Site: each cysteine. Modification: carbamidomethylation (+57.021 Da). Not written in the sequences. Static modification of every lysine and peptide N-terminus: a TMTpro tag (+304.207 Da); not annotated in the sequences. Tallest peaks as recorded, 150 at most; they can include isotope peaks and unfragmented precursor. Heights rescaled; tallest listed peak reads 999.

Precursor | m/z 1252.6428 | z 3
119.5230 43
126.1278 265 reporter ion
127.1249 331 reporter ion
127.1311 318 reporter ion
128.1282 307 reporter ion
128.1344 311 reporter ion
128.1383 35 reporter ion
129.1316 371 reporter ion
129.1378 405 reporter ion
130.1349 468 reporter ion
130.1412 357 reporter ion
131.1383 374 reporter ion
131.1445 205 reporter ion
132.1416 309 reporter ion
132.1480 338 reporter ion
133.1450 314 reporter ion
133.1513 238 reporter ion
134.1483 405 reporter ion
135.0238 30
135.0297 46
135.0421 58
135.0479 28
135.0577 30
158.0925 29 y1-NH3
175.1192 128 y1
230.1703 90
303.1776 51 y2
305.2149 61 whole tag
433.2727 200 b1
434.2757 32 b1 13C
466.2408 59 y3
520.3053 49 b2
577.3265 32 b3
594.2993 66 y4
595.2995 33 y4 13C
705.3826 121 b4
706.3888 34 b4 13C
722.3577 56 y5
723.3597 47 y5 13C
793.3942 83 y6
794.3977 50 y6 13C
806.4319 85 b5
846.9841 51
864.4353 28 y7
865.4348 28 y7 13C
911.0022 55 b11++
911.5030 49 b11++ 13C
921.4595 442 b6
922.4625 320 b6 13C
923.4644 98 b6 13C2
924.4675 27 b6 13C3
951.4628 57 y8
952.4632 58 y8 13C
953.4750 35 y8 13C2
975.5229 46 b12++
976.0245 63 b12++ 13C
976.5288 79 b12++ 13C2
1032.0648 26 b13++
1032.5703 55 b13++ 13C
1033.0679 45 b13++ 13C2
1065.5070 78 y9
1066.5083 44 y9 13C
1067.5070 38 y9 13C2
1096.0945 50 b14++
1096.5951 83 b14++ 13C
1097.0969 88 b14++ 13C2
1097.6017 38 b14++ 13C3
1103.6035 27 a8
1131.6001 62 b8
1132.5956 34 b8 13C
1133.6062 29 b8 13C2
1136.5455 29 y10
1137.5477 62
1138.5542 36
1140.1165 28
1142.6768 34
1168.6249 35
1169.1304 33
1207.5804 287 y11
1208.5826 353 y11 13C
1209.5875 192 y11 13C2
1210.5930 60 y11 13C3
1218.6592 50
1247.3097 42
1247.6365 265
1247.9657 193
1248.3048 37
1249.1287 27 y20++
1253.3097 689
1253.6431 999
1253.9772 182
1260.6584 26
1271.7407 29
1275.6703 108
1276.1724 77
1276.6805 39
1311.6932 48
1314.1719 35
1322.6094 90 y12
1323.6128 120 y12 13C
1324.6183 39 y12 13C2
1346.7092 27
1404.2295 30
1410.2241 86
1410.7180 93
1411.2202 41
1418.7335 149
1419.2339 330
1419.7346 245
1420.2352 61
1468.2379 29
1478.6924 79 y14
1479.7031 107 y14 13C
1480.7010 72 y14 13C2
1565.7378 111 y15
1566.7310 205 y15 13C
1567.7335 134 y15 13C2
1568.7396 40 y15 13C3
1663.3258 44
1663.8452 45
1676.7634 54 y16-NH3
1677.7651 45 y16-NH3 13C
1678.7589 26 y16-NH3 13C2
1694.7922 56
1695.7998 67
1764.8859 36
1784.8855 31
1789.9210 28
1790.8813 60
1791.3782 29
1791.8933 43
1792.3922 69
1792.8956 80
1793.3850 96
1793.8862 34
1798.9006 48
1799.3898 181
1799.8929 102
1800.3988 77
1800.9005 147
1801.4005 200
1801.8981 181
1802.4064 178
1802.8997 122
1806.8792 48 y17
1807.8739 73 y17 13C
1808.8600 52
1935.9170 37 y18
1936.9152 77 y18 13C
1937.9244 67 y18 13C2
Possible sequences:
- QSGQTDPLQKEELQSGVDAANSAAQQYQR - 0.99
PTMs: only the fixed ones
Elemental formula: C145[13C]14H257N43[15N]4O57
Precursor mass error: +1.5 ppm
Matched intensity: 63%
Backbone bonds with an ion: 25 of 28
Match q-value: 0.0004
Source protein: Ras GTPase-activating-like protein IQGAP1 (IQGAP1, P46940)
Protein positions: 359-387
Protein's organism: Homo sapiens

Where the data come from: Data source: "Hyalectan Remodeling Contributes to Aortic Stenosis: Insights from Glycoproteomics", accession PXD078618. The sample material stems from Homo sapiens. Conditions of this sample: material: aortic valve leaflet; extract: guanidine HCl extract, glycopeptide enriched (HILIC-Z); multiplexed groups: control valve, noncalcified and calcified regions of diseased valve, pooled reference. Enzymatic digestion was performed using trypsin. The peptide ions were fragmented by HCD; the mass spectrometer was Orbitrap Ascend.